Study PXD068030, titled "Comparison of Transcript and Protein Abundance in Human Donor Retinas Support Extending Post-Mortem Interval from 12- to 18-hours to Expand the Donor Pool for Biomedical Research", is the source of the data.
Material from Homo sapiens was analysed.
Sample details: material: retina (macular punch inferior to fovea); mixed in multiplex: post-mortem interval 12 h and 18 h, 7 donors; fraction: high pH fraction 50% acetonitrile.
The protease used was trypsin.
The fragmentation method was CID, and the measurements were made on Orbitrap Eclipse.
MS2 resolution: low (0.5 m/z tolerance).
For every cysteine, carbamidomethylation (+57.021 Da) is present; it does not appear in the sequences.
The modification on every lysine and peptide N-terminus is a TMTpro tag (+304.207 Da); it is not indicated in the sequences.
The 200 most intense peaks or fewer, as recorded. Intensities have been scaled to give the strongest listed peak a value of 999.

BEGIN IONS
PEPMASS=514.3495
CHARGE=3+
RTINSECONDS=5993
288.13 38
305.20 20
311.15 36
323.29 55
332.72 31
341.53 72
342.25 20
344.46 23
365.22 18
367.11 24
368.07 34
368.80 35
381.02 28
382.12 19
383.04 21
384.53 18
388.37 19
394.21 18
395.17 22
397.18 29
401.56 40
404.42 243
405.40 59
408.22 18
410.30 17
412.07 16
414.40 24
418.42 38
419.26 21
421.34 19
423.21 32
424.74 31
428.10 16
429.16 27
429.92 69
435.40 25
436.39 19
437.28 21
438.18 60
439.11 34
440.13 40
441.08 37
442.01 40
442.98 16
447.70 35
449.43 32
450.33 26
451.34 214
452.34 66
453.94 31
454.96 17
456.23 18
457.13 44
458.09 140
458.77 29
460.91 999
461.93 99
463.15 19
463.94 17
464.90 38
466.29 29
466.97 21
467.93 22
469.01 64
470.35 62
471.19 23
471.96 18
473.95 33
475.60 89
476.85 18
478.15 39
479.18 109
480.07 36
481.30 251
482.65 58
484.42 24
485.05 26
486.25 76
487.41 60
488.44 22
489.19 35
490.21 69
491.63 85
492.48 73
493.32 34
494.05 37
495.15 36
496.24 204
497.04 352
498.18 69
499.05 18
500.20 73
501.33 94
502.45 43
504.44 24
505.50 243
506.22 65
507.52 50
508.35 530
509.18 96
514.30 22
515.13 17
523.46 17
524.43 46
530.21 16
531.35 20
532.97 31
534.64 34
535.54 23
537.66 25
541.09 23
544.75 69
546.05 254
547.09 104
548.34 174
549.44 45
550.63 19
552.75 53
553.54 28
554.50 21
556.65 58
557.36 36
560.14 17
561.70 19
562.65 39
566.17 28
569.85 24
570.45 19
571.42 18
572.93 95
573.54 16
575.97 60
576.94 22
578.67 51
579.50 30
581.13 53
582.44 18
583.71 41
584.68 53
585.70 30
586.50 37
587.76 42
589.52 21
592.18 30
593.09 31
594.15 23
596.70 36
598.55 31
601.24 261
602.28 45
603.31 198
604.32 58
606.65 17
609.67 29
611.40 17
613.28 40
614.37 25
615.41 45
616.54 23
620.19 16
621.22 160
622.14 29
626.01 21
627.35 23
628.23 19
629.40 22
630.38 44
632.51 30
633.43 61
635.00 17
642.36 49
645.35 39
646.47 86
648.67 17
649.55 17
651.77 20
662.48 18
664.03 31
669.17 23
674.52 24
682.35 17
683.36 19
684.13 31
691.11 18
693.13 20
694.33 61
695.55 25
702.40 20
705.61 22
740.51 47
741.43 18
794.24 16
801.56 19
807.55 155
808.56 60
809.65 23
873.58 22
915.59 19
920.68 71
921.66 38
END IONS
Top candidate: YIILLLGK [99%]
Mods: only the fixed ones
Molecular formula: C63[13C]14H131N11[15N]4O16
Monoisotopic mass: 1540.0249 Da
Mass error: +1.1 ppm
Share of listed intensity explained: 28%
Backbone bonds with an ion: 5 of 7
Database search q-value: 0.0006
Precursor neutral mass: 1540.027 Da
Labelled peaks: 451.34: y1 | 508.35: y2 | 621.22: y3 | 481.30: y6(2+) | 807.55: b4 | 404.42: b4(2+) | 460.91: b5(2+) | 546.05: b7(2+) | 452.34: y1 iso1 | 509.18: y2 iso1 | 622.14: y3 iso1 | 808.56: b4 iso1